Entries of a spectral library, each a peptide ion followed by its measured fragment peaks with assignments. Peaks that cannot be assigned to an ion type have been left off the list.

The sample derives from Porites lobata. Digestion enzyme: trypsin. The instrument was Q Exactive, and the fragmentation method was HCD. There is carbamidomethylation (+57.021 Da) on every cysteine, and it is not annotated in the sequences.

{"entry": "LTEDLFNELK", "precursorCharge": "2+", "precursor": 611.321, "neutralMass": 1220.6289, "ms2": [[86.097,100,"L/I immonium"],[102.055,7,"E immonium"],[120.081,58,"F immonium"],[129.102,11,"y1-H2O"],[130.086,8,"y1-NH3"],[147.113,20,"y1"],[187.144,41,"a2"],[197.129,20,"b2-H2O"],[215.139,26,"b2"],[260.197,9,"y2"],[326.171,4,"b3-H2O"],[346.124,5,"internal TED"],[391.162,8,"internal FNE"],[503.282,8,"y4"],[650.350,13,"y5"],[763.434,10,"y6"],[878.462,13,"y7"],[1007.504,20,"y8"],[1108.550,9,"y9"]]}
Confidence: firm

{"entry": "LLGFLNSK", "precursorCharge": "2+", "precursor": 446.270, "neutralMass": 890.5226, "ms2": [[84.081,2,"K-NH3 immonium"],[86.097,100,"L/I immonium"],[120.081,12,"F immonium"],[129.102,3,"y1-H2O"],[147.113,2,"y1"],[177.102,1,"internal GF-CO"],[199.180,43,"a2"],[202.082,2,"internal NS"],[205.097,3,"internal GF"],[227.175,8,"b2"],[228.134,1,"internal LN"],[233.165,5,"internal FL-CO"],[234.145,3,"y2"],[261.160,1,"internal FL"],[284.197,1,"b3"],[318.181,2,"internal LGF"],[331.161,2,"y3-NH3"],[348.188,6,"y3"],[444.245,1,"y4-NH3"],[461.272,3,"y4"],[608.341,1,"y5"],[665.362,18,"y6"],[778.445,3,"y7"]]}
Confidence: firm

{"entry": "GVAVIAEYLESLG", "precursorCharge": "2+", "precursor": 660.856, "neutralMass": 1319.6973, "ms2": [[102.055,10,"E immonium"],[129.102,47,"a2"],[136.076,19,"Y immonium"],[157.097,46,"b2"],[171.113,8,"y2-H2O"],[173.129,34,"internal SL-CO"],[183.113,15,"internal SL-H2O"],[189.123,33,"y2"],[199.071,11,"internal ES-H2O"],[201.087,7,"internal AE"],[201.123,38,"internal SL"],[217.082,4,"internal ES"],[228.134,100,"b3"],[243.134,14,"internal LE"],[249.160,9,"internal YL-CO"],[270.181,4,"internal VAV"],[276.155,10,"y3"],[277.155,16,"internal YL"],[284.197,6,"internal AVI"],[293.113,6,"internal EY"],[299.208,32,"a4"],[312.155,14,"internal LES-H2O"],[314.171,7,"internal IAE"],[327.202,53,"b4"],[330.166,6,"internal LES"],[364.150,14,"internal AEY"],[406.197,13,"internal EYL"],[412.291,10,"a5"],[440.287,17,"b5"],[477.234,14,"internal IAEY"],[511.323,7,"b6"],[640.367,11,"b7"],[785.417,4,"b8-H2O"],[803.429,17,"b8"],[916.509,6,"b9"],[1045.553,5,"b10"]]}
Confidence: firm